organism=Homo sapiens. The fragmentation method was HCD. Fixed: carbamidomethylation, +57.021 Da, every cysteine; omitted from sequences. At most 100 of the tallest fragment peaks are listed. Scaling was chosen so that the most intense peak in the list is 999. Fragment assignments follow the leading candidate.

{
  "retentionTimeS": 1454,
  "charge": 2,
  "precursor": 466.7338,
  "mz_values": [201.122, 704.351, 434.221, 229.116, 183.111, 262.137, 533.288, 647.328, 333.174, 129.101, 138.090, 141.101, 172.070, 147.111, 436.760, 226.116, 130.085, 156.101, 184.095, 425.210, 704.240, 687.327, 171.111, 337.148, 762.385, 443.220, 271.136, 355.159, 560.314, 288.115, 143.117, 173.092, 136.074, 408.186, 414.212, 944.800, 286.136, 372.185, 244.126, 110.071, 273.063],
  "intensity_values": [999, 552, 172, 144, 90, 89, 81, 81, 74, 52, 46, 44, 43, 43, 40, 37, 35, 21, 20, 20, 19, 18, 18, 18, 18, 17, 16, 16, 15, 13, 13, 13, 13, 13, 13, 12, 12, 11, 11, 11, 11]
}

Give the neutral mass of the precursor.
931.453 Da, from (m/z − 1.00728) × 2.

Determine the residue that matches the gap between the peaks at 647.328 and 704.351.
Here the gap is 57.023, a match for glycine (G) with its residue mass of 57.021.

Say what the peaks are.
129.101 -> y1-H2O, 130.085 -> y1-NH3, 143.117 -> int(LG-CO), 147.111 -> y1, 171.111 -> int(LG), 172.070 -> int(GN), 173.092 -> int(TA), 201.122 -> a2, 229.116 -> b2, 244.126 -> y2-H2O, 262.137 -> y2, 271.136 -> int(GNV), 286.136 -> b3, 288.115 -> int(TAD), 333.174 -> y3, 372.185 -> int(GNVT), 434.221 -> y4, 533.288 -> y5, 647.328 -> y6, 687.327 -> y7-NH3, 704.351 -> y7

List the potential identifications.
DLGNVTADK - 0.99

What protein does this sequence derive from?
Superoxide dismutase [Cu-Zn] (SOD1, P00441), residues 84 to 92.

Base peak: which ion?
At m/z 201.122: a2, corresponding to the first 2 residues (DL), charge 1+, minus CO.

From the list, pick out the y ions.
y1, y2, y3, y4, y5, y6 and y7.